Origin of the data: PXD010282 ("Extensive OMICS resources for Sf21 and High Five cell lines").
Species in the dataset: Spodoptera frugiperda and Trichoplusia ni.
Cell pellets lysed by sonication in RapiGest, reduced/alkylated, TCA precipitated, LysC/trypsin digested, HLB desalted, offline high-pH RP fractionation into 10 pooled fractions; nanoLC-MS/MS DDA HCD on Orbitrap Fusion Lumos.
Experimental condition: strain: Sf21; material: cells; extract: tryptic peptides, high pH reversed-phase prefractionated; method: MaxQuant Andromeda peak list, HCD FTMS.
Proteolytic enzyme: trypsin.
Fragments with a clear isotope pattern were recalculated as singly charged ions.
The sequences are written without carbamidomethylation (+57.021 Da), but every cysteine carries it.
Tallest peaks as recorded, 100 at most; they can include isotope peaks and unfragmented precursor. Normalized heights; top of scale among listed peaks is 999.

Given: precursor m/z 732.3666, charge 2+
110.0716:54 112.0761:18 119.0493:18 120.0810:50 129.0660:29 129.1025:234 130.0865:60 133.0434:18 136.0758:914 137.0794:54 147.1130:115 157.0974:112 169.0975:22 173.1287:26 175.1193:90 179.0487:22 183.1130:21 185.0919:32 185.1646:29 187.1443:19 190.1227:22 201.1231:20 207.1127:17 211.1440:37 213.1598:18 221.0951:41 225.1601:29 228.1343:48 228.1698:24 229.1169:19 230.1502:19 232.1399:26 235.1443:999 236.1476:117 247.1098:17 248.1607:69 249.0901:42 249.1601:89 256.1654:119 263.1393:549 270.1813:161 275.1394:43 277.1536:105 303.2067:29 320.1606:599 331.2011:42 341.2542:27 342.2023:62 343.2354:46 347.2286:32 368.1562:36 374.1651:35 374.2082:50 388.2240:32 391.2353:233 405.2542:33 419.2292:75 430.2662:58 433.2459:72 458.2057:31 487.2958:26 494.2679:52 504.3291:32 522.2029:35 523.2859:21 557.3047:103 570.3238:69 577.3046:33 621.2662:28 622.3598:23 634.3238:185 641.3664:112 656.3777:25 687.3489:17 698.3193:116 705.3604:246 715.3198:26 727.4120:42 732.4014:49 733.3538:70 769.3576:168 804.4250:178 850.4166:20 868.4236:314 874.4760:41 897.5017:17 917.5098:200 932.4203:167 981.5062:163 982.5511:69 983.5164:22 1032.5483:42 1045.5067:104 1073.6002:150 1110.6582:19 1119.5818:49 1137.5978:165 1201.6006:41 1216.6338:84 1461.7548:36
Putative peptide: YVGVLYAGM[Oxidation]M[Oxidation]VTK
Match probability: 0.99
Modified residues: oxidation on M9 and oxidation on M10
Theoretical neutral mass: 1462.7200 Da
Matched intensity: 71%
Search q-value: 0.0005
Order not fixed by the main ion series: Y1-V2, G8-M9
Fragment assignments: 235.1443 a2; 136.0758 Y immonium; 320.1606 b3; 263.1393 b2; 868.4236 y8-CH4SO; 705.3604 y7-CH4SO; 129.1025 y1-H2O; 391.2353 a4; 634.3238 y6-CH4SO; 769.3576 y7; 932.4203 y8; 1137.5978 y11-CH4SO; 981.5062 y9-CH4SO; 270.1813 internal-GVL; 256.1654 internal-VGV; 236.1476 a2 iso1; 698.3193 y6; 147.1130 y1; 157.0974 internal-VG; 277.1536 internal-LY; 1045.5067 y9; 249.1601 internal-LY-CO; 419.2292 b4; 433.2459 internal-GVLY; 248.1607 y2; 130.0865 y1-NH3; 430.2662 y4-CH4SO; 137.0794 Y immonium iso1; 494.2679 y4; 1201.6006 y11; 577.3046 y5-CH4SO; 347.2286 y3; 458.2057 y8-NH3 2+; 129.0660 internal-AG; 185.1646 internal-VL-CO; 173.1287 internal-VT-CO; 183.1130 internal-VT-H2O; 201.1231 internal-VT; 230.1502 y2-H2O; 213.1598 internal-VL; 247.1098 internal-M[Oxidation]V